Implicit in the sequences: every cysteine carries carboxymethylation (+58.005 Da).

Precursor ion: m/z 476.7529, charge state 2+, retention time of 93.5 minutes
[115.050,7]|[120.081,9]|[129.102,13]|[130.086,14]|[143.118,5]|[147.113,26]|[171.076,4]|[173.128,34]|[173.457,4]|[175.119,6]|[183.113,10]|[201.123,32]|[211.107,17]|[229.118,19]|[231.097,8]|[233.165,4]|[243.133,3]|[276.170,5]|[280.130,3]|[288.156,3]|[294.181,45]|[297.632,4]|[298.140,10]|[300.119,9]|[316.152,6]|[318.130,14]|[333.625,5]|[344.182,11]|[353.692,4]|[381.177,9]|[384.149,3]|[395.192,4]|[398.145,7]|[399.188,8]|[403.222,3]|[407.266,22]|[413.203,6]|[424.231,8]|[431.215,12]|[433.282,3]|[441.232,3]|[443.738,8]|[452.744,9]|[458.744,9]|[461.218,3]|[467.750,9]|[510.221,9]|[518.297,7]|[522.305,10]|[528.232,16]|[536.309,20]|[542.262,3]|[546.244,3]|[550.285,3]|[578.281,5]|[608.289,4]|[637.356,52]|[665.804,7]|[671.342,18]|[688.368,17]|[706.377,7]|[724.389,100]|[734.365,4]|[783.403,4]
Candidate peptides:
  (fo)-SLSTELFK: 45%
  (fo)-SLSTEIFK: 45%
Precursor neutral mass: 951.491 Da
Peak identities (first sequence): F immonium (120.08), y1-H2O (129.10), y1-NH3 (130.09), y1 (147.11), a2 (201.12), b2-H2O (211.11), b2 (229.12), internal TE (231.10), internal EL (243.13), y2-H2O (276.17), a3 (288.16), y2 (294.18), b3-H2O (298.14), internal STE-H2O (300.12), b3 (316.15), internal STE (318.13), internal TEL (344.18), y6-H2O(2+) (353.69), b4-H2O (399.19), y3 (407.27), internal LSTE (431.22), parent-H2O(2+) (467.75), y4-H2O (518.30), b5-H2O (528.23), y4 (536.31), b5 (546.24), y5 (637.36), y6-H2O (706.38), y6 (724.39)

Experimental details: Source organism: Sus scrofa. Experimental condition: material: vocal fold; treatment: decellularized. The sample was digested using trypsin. The data come from Orbitrap Fusion.